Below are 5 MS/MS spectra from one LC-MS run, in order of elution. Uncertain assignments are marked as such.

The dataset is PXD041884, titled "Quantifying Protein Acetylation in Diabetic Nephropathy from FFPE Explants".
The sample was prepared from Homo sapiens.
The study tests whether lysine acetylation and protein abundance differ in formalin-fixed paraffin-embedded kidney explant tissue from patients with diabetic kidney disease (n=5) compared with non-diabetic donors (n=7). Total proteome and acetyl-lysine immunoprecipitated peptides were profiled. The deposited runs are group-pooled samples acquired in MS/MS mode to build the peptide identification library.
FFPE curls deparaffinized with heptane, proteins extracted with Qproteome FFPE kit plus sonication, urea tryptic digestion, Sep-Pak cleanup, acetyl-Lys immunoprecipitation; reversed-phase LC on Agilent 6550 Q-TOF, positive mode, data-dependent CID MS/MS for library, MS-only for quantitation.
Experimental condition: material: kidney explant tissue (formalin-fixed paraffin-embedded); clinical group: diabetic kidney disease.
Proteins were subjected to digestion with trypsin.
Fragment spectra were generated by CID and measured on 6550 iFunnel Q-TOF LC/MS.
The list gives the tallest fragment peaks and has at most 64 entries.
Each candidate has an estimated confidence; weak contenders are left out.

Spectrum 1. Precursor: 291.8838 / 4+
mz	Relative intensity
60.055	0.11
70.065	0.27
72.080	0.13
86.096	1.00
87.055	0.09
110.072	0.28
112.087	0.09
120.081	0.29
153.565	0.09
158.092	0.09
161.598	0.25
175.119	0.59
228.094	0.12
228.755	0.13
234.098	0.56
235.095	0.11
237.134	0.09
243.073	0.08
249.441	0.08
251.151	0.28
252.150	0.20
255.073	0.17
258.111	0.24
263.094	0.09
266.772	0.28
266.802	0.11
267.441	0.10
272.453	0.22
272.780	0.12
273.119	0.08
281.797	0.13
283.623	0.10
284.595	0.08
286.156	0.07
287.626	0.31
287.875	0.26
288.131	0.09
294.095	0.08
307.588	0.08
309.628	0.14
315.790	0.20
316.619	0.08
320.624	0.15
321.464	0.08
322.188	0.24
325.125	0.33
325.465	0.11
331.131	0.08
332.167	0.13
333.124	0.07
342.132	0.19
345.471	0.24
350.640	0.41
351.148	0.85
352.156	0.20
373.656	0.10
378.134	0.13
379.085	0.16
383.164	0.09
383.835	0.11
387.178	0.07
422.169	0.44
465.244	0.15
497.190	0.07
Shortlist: {"LHVDPENFR with a calcium ion in place of two protons (+37.947 Da) (unlocalised)": "strong"}
Peaks accounted for: 175.119 is y1+, 322.188 is y2+, 161.598 is y2++, 350.640 is y5++, 351.148 is y8+++, 251.151 is b2+, 465.244 is b4+, 422.169 is b7++, 158.092 is y1-NH3+, 287.626 is precursor-NH3++++, 237.134 is int. HV, 70.065 is P immonium, 72.080 is V immonium, 86.096 is L/I immonium, 87.055 is N immonium, 110.072 is H immonium, 112.087 is R-NH3 immonium, 120.081 is F immonium, 287.875 is precursor-NH3++++ isotope

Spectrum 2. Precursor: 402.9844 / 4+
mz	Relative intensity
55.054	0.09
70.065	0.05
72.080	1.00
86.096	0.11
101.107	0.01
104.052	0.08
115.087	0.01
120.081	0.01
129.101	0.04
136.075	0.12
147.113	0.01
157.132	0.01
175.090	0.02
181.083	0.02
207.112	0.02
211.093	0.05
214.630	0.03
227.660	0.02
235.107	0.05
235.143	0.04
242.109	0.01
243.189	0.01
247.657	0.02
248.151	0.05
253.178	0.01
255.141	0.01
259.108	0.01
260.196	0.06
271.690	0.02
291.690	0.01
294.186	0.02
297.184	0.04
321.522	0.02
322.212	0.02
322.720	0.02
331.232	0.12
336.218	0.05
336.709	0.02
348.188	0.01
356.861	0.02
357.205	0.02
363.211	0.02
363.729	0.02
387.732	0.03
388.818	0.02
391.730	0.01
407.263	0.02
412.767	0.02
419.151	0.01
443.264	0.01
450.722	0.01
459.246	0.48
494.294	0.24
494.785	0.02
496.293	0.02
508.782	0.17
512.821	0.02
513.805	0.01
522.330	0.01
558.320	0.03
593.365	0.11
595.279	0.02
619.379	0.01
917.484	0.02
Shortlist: {"RK(me)TVTAMDVVYALK": "moderate", "R(me)KTVTAMDVVYALK": "very weak"}
These differ only in where the modification sits.
Peaks accounted for under the best match: 147.113 is y1+, 260.196 is y2+, 331.232 is y3+, 494.294 is y4+, 593.365 is y5+, 297.184 is y5++, 336.218 is b6++, 917.484 is b8+, 459.246 is b8++, 508.782 is b9++, 558.320 is b10++, 129.101 is y1-H2O+, 291.690 is b5-H2O++, 207.112 is int. YA-CO, 235.107 is int. YA, 72.080 is V immonium, 86.096 is L/I immonium, 101.107 is K immonium, 104.052 is M immonium, 136.075 is Y immonium

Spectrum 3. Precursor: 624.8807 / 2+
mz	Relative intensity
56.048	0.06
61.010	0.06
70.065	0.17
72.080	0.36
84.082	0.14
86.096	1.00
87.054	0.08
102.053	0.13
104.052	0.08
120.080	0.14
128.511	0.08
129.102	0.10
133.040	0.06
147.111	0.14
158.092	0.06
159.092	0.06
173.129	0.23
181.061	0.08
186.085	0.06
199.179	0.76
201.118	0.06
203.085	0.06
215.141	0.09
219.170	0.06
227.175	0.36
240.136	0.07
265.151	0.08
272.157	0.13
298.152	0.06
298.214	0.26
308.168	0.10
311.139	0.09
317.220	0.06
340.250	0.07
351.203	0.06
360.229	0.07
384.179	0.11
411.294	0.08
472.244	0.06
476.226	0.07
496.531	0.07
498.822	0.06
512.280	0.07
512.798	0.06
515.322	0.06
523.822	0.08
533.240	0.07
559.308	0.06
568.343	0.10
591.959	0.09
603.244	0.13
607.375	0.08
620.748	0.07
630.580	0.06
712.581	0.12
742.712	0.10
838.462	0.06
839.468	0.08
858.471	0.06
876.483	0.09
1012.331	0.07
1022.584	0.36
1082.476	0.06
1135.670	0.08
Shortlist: {"LIALLEVLSQK with a sodium ion in place of a proton (+21.982 Da); the site is not settled": "strong"}
Peaks accounted for: 147.111 is y1+, 838.462 is y7+, 1022.584 is y9+, 1135.670 is y10+, 568.343 is y10++, 227.175 is b2+, 298.214 is b3+, 411.294 is b4+, 129.102 is y1-H2O+, 199.179 is a2+, 72.080 is V immonium, 84.082 is K-NH3 immonium, 86.096 is L/I immonium

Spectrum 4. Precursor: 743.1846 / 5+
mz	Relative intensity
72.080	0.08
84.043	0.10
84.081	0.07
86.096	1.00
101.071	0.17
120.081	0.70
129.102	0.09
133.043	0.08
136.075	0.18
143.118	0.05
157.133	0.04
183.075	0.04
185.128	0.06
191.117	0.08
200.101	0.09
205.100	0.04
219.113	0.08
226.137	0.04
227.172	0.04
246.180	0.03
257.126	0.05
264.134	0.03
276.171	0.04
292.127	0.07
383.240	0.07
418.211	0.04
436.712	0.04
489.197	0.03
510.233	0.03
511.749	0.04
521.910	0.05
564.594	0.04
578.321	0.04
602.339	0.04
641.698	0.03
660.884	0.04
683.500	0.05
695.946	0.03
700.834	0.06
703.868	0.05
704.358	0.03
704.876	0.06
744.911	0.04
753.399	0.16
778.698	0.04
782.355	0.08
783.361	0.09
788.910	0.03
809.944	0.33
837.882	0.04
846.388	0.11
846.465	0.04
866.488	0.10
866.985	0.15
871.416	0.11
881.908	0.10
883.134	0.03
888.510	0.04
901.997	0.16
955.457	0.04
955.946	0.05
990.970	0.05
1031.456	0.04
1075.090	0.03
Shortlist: {"FKDLGE(me)ENFKALVLIAFAQYLQQC(cam)PFEDHVK": "very weak", "FKD(me)LGEENFKALVLIAFAQYLQQC(cam)PFEDHVK": "very weak", "FK(me)DLGEENFKALVLIAFAQYLQQC(cam)PFEDHVK": "very weak", "FKDLGEENFK(me)ALVLIAFAQYLQQC(cam)PFEDHVK": "very weak"}
These differ only in where the modification sits.
Peaks accounted for under the best match: 246.180 is y2+, 383.240 is y3+, 871.416 is y7+, 1031.456 is y8+, 700.834 is y11++, 782.355 is y12++, 521.910 is y12+++, 846.388 is y13++, 564.594 is y13+++, 881.908 is y14++, 955.457 is y15++, 990.970 is y16++, 276.171 is b2+, 704.358 is b6+, 703.868 is b12++, 753.399 is b13++, 809.944 is b14++, 866.488 is b15++, 901.997 is b16++, 1075.090 is b19++, 129.102 is y1-H2O+, 837.882 is y13-NH3++, 157.133 is int. AL-CO, 185.128 is int. AL, 191.117 is int. AF-CO, 200.101 is int. AQ, 219.113 is int. AF, 264.134 is int. QY-CO, 292.127 is int. QY, 489.197 is int. PFED, 510.233 is int. FAQY, 72.080 is V immonium, 84.043 is E-H2O immonium, 84.081 is K-NH3 immonium, 86.096 is L/I immonium, 101.071 is Q immonium, 120.081 is F immonium, 133.043 is C(cam) immonium, 136.075 is Y immonium, 866.985 is b15++ isotope

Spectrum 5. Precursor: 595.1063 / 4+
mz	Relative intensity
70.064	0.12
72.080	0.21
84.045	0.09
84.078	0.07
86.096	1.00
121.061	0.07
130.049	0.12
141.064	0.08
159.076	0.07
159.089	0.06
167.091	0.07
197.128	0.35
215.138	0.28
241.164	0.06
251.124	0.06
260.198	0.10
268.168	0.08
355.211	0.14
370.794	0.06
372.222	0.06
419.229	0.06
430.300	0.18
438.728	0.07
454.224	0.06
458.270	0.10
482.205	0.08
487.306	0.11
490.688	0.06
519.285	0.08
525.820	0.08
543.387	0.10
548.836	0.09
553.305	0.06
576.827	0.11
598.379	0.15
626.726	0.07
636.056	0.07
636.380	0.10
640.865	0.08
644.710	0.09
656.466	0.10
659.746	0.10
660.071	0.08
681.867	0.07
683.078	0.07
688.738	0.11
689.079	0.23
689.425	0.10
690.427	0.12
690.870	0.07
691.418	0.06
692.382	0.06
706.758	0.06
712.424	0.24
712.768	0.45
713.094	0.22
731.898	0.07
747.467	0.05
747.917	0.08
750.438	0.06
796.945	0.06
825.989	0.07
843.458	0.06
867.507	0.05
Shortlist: {"ELASALK(me)SALSGHLETVILGLLK": "very weak"}
Peaks accounted for: 260.198 is y2+, 430.300 is y4+, 543.387 is y5+, 656.466 is y6+, 690.427 is y13++, 825.989 is y16++, 598.379 is y17+++, 636.056 is y18+++, 659.746 is y19+++, 712.424 is y21+++, 706.758 is b21+++, 454.224 is b5-H2O+, 355.211 is b7-H2O++, 867.507 is b9-H2O+, 215.138 is a2+, 159.076 is int. AS, 72.080 is V immonium, 84.045 is E-H2O immonium, 86.096 is L/I immonium